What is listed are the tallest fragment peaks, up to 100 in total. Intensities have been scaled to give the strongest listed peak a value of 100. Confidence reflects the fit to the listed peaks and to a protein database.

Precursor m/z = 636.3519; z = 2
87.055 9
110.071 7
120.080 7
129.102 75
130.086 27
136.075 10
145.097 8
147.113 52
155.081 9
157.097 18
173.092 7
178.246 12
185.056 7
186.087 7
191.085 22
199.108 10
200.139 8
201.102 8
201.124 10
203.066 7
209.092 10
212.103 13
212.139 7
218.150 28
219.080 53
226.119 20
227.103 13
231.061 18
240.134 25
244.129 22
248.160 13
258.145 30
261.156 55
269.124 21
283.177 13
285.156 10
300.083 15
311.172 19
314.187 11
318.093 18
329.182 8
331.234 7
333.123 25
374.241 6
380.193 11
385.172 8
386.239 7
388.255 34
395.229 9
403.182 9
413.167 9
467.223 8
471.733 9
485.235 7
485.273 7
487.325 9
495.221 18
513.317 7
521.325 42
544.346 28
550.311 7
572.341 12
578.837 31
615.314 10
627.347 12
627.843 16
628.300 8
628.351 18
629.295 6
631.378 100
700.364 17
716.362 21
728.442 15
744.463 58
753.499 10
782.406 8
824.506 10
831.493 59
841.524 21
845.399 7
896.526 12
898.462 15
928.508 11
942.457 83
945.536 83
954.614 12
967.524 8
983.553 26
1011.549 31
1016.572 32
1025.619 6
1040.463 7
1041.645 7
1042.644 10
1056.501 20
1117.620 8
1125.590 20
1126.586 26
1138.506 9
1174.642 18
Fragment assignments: 147.11 is y1, 261.16 is y2, 374.24 is y3, 572.34 is y5, 728.44 is y6, 841.52 is y7, 954.61 is y8, 1041.65 is y9, 521.33 is y9(2+), 578.84 is y10(2+), 231.06 is b2, 318.09 is b3, 700.36 is b6, 898.46 is b8, 1011.55 is b9, 1125.59 is b10, 129.10 is y1-H2O, 130.09 is y1-NH3, 244.13 is y2-NH3, 824.51 is y7-NH3, 300.08 is b3-H2O, 413.17 is b4-H2O, 203.07 is a2, 983.55 is a9, 627.35 is prec-H2O(2+), 627.84 is prec-NH3(2+), 311.17 is internal TIN-H2O, 329.18 is internal TIN, 87.06 is imm. N, 628.35 is prec-NH3(2+)+i, 1126.59 is b10+i
Candidate peptides:
* DN(+0.98)SLLRPTINK 0.99
Modified residues: deamidation on N2
Calculated monoisotopic mass: 1270.6881 Da
Backbone bonds with an ion: 9 of 10
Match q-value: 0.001
Precursor neutral mass: 1270.689 Da
Stretches of unproven order: P7-T8

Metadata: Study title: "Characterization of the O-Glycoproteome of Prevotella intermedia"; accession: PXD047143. The sample was prepared from Prevotella intermedia ATCC 25611 = DSM 20706. Peptides were generated by digestion with trypsin. MS used: Orbitrap Fusion Lumos.